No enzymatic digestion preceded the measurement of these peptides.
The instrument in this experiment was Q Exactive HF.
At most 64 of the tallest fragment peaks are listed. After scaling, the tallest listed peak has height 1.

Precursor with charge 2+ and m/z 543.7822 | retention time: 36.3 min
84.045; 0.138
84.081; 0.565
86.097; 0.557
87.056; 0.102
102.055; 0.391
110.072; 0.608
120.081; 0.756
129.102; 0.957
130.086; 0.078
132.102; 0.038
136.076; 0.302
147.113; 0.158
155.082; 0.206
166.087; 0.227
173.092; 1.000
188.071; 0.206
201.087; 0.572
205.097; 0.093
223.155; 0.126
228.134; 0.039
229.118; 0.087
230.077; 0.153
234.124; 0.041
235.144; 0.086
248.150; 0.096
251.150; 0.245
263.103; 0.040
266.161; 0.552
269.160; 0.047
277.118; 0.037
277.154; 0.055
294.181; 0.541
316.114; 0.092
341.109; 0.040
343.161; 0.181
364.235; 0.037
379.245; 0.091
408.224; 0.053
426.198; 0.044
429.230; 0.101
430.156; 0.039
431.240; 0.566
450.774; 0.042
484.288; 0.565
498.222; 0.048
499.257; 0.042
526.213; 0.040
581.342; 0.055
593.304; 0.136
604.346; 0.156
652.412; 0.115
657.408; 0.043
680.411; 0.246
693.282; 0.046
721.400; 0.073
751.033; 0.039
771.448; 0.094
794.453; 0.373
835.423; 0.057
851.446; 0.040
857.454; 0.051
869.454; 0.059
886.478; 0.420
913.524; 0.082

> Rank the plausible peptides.
  AEDNLIHKF (99%)

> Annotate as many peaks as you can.
imm(E-H2O): 84.05
imm(K-NH3): 84.08
imm(L/I): 86.10
imm(N): 87.06
imm(E): 102.06
imm(H): 110.07
imm(F): 120.08
y1: 166.09
a2: 173.09
b2: 201.09
IH-CO internal: 223.16
NL internal: 228.13
DN internal: 230.08
IH internal: 251.15
HK internal: 266.16
y2-NH3: 277.15
y2: 294.18
b3: 316.11
DNL internal: 343.16
LIH internal: 364.24
IHK internal: 379.25
b4: 430.16
y3: 431.24
y8-H2O^2: 499.26
b5-NH3: 526.21
y5: 657.41
y6: 771.45
y7-NH3: 869.45
y7: 886.48

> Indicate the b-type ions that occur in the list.
b2, b3 and b4.

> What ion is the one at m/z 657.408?
The peak at m/z 657.408 is assigned to y5, which represents the last 5 residues (LIHKF), charge 1+.